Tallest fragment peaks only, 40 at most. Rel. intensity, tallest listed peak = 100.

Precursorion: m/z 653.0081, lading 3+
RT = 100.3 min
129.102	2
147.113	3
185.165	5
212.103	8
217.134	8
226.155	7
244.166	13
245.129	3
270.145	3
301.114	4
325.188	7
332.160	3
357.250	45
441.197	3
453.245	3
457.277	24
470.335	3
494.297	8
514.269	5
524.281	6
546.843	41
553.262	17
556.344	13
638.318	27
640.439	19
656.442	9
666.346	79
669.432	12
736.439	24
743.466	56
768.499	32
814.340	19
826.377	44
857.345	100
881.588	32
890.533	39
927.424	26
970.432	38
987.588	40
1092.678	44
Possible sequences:
* [Carbamyl]-TC[Carbamidomethyl]PKPDDLPFSTVVPLK - 40%
Assignments:
129.102	2 <y1-H2O>
147.113	3 <y1>
185.165	5 <none>
212.103	8 <none>
217.134	8 <none>
226.155	7 <none>
244.166	13 <none>
245.129	3 <none>
270.145	3 <none>
301.114	4 <none>
325.188	7 <none>
332.160	3 <internal PFS>
357.250	45 <y3>
441.197	3 <internal PDDL>
453.245	3 <none>
457.277	24 <none>
470.335	3 <none>
494.297	8 <y9++>
514.269	5 <none>
524.281	6 <none>
546.843	41 <none>
553.262	17 <internal PKPDD>
556.344	13 <none>
638.318	27 <none>
640.439	19 <none>
656.442	9 <none>
666.346	79 <internal PKPDDL>
669.432	12 <none>
736.439	24 <none>
743.466	56 <y7>
768.499	32 <none>
814.340	19 <none>
826.377	44 <none>
857.345	100 <b7>
881.588	32 <none>
890.533	39 <y8>
927.424	26 <none>
970.432	38 <b8>
987.588	40 <y9>
1092.678	44 <none>

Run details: The sample comes from Homo sapiens. Recorded for this sample: clinical group: ovarian cancer metastasis; extract: ECM enrichment, urea solubilization, trypsin digest. The proteins had been digested by trypsin. The data come from Q Exactive.